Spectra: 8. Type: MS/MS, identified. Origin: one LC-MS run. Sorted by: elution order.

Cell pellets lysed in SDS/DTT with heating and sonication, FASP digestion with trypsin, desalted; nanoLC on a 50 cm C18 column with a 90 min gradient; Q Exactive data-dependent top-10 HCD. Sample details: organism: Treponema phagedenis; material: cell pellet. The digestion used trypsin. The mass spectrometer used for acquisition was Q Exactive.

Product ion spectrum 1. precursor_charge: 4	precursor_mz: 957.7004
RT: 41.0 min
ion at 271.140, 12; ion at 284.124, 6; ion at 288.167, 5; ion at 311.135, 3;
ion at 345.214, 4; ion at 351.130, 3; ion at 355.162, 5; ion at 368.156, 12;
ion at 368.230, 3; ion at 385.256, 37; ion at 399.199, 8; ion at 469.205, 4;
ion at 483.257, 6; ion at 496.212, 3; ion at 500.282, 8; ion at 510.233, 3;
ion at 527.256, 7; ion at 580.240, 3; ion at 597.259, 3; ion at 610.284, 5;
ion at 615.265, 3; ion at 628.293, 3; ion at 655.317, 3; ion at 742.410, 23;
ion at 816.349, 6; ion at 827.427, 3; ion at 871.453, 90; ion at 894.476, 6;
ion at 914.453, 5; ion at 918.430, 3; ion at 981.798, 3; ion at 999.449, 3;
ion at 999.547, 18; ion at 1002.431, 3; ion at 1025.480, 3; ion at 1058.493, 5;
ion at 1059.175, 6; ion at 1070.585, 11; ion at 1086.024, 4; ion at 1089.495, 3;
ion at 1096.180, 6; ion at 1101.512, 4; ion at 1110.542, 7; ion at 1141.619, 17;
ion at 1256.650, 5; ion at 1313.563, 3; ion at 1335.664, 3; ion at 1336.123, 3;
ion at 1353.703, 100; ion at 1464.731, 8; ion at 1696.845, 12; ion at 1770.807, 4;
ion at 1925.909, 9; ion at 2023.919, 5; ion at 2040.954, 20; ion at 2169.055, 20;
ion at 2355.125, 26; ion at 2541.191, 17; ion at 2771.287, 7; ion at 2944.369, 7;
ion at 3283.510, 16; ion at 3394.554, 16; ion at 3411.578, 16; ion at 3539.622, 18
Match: AAQQQQTETATEWWKDNDTNQPDAAKPAEQTTPK
How sure: high, 99%
Interpreted peaks: y13 at 1353.703; y8 at 871.453; y21 at 2355.125; y19 at 2040.954; y20 at 2169.055; y9 at 999.547; y31-H2O at 3539.622; y11 at 1141.619; y22 at 2541.191; y29-H2O at 3283.510; y30-H2O at 3411.578; b3 at 271.140; y16 at 1696.845; y10 at 1070.585; y18 at 1925.909; y9^2 at 500.282; b4 at 399.199; y14-NH3 at 1464.731; b5 at 527.256; y24 at 2771.287; int. PDAAK at 483.257; int. PDA at 284.124; y28^3 at 1058.493; y12 at 1256.650; int. PDAA at 355.162; y19-NH3 at 2023.919; b15-NH3 at 1770.807; y3 at 345.214; int. PAEQTT at 628.293; int. AAKP at 368.230; b6 at 655.317; b5-NH3 at 510.233; y26^3 at 981.798

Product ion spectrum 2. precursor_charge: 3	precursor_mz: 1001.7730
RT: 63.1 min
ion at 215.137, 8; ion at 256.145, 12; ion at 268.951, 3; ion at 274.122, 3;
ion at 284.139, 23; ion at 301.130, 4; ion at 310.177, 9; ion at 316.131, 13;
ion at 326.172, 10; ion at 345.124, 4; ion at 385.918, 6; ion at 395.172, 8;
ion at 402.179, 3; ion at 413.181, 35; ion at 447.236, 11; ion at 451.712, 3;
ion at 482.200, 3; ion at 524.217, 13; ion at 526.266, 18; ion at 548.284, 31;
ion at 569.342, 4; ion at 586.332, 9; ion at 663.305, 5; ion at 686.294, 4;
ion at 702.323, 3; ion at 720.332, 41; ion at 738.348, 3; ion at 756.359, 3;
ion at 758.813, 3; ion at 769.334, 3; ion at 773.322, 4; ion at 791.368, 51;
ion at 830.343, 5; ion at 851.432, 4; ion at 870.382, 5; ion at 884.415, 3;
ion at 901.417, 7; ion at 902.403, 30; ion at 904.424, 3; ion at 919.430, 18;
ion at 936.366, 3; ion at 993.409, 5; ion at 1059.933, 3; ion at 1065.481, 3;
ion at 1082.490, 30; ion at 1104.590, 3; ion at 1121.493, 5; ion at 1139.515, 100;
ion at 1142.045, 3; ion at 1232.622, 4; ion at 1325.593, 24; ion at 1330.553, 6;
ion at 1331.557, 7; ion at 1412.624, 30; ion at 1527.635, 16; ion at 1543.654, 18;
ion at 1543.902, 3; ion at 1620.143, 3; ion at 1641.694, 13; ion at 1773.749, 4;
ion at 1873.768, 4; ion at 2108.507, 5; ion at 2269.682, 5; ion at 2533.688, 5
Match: LTEPWELC[+57.0215]TTMNDSWGYQAGDTHYK
How sure: high, 99%
Interpreted peaks: y10 at 1139.515; y7 at 791.368; y6 at 720.332; int. EPW at 413.181; y4 at 548.284; y9 at 1082.490; y8-NH3 at 902.403; y12 at 1412.624; y11 at 1325.593; int. PW at 284.139; y8 at 919.430; int. PWEL at 526.266; y13 at 1527.635; y14 at 1641.694; int. WE at 316.131; int. PW-CO at 256.145; y3 at 447.236; b3-H2O at 326.172; y2 at 310.177; int. EPW-H2O at 395.172; b2 at 215.137; y8-H2O at 901.417; y22^2 at 1330.553; y5 at 663.305; y10-H2O at 1121.493; b7-H2O at 851.432; y16 at 1873.768; int. PWELC[+57.0215] at 686.294; int. HY at 301.130; int. LC[+57.0215] at 274.122; b6-H2O at 738.348; int. THY at 402.179; b6 at 756.359; y6-H2O at 702.323

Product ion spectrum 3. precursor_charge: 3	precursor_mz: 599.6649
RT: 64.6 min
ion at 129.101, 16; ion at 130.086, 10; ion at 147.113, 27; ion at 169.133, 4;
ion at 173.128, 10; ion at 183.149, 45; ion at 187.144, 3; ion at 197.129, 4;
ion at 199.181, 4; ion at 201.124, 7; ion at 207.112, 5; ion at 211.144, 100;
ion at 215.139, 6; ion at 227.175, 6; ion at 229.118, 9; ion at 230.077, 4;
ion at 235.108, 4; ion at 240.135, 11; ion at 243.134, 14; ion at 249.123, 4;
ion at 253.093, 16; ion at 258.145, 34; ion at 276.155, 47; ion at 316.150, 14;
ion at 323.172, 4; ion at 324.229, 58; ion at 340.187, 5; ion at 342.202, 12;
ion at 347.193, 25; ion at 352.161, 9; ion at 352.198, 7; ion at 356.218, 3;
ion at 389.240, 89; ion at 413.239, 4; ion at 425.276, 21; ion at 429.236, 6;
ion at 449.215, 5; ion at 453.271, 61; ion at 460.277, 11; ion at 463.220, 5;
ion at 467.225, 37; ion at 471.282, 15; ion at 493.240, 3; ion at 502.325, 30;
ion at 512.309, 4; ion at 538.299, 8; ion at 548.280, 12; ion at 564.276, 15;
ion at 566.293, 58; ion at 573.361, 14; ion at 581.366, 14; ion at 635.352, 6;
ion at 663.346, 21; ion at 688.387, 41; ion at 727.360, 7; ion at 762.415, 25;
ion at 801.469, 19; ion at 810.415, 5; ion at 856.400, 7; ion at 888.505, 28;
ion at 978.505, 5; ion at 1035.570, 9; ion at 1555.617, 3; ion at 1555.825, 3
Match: TIHDVPVFSIDLIAEK
How sure: high, 99%
Interpreted peaks: b5 at 566.293; y2 at 276.155; y6 at 688.387; b4 at 467.225; y2-H2O at 258.145; y8 at 888.505; y1 at 147.113; b7 at 762.415; y3 at 347.193; b6 at 663.346; y7 at 801.469; y1-H2O at 129.101; int. HD at 253.093; int. SID at 316.150; y5 at 573.361; int. IDL at 342.202; b5-H2O at 548.280; y4 at 460.277; int. SI-CO at 173.128; y1-NH3 at 130.086; int. ID at 229.118; y9 at 1035.570; int. HDV at 352.161; a5 at 538.299; b3 at 352.198; int. SI at 201.124; int. LI at 227.175; b2 at 215.139; a6 at 635.352; int. SIDL at 429.236; int. FS-CO at 207.112; b4-H2O at 449.215; b9-H2O at 978.505; int. FSID at 463.220; int. DLIA at 413.239; int. FS at 235.108; b6-H2O^2 at 323.172; int. LI-CO at 199.181; b2-H2O at 197.129; a2 at 187.144

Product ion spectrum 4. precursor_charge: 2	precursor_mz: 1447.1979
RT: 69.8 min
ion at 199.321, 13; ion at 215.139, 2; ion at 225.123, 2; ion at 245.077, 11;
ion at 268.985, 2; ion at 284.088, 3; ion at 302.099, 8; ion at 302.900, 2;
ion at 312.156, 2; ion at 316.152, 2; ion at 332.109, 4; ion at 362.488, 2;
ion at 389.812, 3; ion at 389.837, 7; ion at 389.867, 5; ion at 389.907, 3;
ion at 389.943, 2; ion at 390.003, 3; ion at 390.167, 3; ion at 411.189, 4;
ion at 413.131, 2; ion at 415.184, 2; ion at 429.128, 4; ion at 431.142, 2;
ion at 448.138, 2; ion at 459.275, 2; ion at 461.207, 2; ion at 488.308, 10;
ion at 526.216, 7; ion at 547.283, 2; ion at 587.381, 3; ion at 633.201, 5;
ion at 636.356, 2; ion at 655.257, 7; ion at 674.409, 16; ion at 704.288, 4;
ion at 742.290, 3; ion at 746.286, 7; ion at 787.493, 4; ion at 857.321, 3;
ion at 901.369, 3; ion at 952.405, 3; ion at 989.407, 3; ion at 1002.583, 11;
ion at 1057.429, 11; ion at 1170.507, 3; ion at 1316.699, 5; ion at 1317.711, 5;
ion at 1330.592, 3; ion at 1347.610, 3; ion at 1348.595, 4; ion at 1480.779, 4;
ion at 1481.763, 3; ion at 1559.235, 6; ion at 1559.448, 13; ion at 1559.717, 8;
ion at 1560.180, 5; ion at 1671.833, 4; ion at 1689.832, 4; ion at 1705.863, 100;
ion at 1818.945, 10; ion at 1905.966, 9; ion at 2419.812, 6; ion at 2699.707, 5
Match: ELGEDESDLSLPEYAQDNTLSVEIVK
How sure: fairly high, 90%
Interpreted peaks: y15 at 1705.863; y6 at 674.409; int. ED at 245.077; y9 at 1002.583; b10-H2O at 1057.429; y16 at 1818.945; y4 at 488.308; y17 at 1905.966; int. GED at 302.099; b6-H2O at 655.257; b5-H2O at 526.216; y12 iso1 at 1317.711; y12 at 1316.699; int. PEYAQD at 704.288; b4-H2O at 411.189; int. DES at 332.109; y7 at 787.493; int. GED-H2O at 284.088; b8-H2O at 857.321; b11-H2O at 1170.507; y5 at 587.381; b7-H2O at 742.290; int. PEY at 390.167; int. SDL at 316.152; int. LGED at 415.184; a2 at 215.139; int. GEDE at 431.142; b2-H2O at 225.123

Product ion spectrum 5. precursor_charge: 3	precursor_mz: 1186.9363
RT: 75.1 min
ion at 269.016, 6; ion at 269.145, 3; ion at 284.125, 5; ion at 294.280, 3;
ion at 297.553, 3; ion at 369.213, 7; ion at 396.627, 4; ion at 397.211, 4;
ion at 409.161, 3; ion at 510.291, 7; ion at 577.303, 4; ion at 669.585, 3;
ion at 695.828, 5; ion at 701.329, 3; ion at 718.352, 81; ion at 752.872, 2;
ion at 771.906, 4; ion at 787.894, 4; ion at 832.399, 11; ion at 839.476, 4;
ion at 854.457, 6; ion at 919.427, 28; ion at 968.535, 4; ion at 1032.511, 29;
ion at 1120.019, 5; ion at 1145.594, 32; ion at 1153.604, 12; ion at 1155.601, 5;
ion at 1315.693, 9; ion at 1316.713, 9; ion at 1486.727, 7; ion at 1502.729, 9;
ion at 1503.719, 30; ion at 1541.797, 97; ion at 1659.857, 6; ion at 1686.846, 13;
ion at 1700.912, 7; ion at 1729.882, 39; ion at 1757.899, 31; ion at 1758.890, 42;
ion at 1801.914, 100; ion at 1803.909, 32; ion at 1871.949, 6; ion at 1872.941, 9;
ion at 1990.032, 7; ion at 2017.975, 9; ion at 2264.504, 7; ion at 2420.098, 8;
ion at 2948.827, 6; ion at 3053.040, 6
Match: IPRPEFVQADFSDLAAPYPEGILLSNPPYGER
How sure: fairly high, 90%
Interpreted peaks: y16 at 1801.914; y14 at 1541.797; y6 at 718.352; b16 iso1 at 1758.890; a16 at 1729.882; y10 at 1145.594; b16 at 1757.899; y9 at 1032.511; y8 at 919.427; b15 at 1686.846; b10 at 1153.604; y7 at 832.399; y17 at 1872.941; b13 at 1502.729; y12 at 1315.693; int. PEGIL at 510.291; int. PEG at 284.125; int. PEGI at 397.211; b10^2 at 577.303; b7 at 839.476; y6-NH3 at 701.329

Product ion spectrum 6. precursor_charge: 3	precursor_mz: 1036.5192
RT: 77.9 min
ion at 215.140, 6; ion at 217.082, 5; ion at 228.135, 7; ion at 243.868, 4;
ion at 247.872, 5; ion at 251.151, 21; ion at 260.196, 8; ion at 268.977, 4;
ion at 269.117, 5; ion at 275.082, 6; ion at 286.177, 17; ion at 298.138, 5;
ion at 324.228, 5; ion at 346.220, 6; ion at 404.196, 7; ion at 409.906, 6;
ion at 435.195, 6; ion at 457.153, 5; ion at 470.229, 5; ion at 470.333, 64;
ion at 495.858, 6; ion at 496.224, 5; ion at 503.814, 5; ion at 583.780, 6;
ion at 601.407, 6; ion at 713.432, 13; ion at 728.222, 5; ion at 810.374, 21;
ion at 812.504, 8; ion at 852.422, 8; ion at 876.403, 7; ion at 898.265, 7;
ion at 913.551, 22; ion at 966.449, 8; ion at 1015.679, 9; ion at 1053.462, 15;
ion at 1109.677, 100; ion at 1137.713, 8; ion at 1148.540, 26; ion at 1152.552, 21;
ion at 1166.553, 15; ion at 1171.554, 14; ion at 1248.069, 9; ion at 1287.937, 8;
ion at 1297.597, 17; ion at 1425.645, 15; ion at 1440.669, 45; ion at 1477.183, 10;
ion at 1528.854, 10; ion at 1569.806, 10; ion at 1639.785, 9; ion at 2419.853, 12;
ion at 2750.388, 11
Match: LHPVTGDMDSIMAGLNC[+57.0215]GEPVTVGWPILK
How sure: fairly high, 90%
Interpreted peaks: y10 at 1109.677; y4 at 470.333; b22^2 at 1148.540; y8 at 913.551; b2 at 251.151; b12 at 1297.597; b14 at 1425.645; b11 at 1166.553; b10 at 1053.462; y6 at 713.432; y14 at 1569.806; b9 at 966.449; y7 at 812.504; y2 at 260.196; int. LN at 228.135; b11^2 at 583.780; int. NC[+57.0215] at 275.082; int. PIL at 324.228

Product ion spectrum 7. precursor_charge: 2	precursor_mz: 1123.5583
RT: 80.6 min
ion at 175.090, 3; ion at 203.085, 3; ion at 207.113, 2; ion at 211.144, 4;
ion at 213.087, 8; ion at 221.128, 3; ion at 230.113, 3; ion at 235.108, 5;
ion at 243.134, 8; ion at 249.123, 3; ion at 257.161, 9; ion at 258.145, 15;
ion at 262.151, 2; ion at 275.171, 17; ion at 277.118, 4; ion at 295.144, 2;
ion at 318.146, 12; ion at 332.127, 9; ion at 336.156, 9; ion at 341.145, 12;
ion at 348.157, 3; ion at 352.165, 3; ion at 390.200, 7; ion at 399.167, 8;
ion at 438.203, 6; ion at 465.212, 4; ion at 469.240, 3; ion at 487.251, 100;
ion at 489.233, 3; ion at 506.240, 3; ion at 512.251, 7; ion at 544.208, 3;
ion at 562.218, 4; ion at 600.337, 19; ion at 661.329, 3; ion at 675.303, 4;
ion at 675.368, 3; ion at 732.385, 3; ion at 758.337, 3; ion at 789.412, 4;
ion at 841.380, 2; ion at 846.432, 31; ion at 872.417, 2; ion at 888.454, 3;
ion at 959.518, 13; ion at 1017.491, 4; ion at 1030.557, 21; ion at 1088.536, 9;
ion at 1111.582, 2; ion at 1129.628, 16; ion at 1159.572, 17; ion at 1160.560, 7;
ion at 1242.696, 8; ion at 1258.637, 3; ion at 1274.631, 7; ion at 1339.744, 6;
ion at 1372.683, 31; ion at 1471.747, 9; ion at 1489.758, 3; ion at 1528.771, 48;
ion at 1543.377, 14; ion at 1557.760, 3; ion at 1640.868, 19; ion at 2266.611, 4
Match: YATFFGATLSMDDIIIPDQK
How sure: fairly high, 90%
Interpreted peaks: y4 at 487.251; y5 at 600.337; y2 at 275.171; y2-NH3 at 258.145; b3-H2O at 318.146; int. PDQ at 341.145; y13-NH3 at 1471.747; b3 at 336.156; y2-H2O at 257.161; y11 at 1274.631; y3 at 390.200; b2 at 235.108; b4-H2O at 465.212; int. GAT at 230.113; y4-H2O at 469.240; int. FFG at 352.165; a2 at 207.113

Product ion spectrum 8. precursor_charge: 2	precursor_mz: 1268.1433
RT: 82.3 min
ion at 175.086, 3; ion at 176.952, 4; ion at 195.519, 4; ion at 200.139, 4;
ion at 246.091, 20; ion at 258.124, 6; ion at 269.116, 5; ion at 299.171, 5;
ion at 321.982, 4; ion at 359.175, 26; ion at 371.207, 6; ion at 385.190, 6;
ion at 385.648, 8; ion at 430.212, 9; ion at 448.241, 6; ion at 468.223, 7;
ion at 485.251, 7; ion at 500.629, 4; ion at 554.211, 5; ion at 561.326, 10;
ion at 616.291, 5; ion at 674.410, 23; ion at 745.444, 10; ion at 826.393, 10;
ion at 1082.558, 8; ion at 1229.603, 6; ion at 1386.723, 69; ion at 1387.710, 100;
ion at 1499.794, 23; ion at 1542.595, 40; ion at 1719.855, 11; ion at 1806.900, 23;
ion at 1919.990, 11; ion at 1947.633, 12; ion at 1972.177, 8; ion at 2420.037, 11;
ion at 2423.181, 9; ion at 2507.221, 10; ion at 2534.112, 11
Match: MNLAWLSGYLPTENEAALLETAK
How sure: high, 99%
Interpreted peaks: y13 at 1386.723; b3 at 359.175; y17 at 1806.900; y14 at 1499.794; y6 at 674.410; b2 at 246.091; y18 at 1919.990; y7 at 745.444; y5 at 561.326; b4 at 430.212; int. NLAW at 485.251; b11-NH3 at 1229.603; int. AW at 258.124; int. LAW at 371.207; y4 at 448.241; b5 at 616.291; int. NLA at 299.171; y2-H2O at 200.139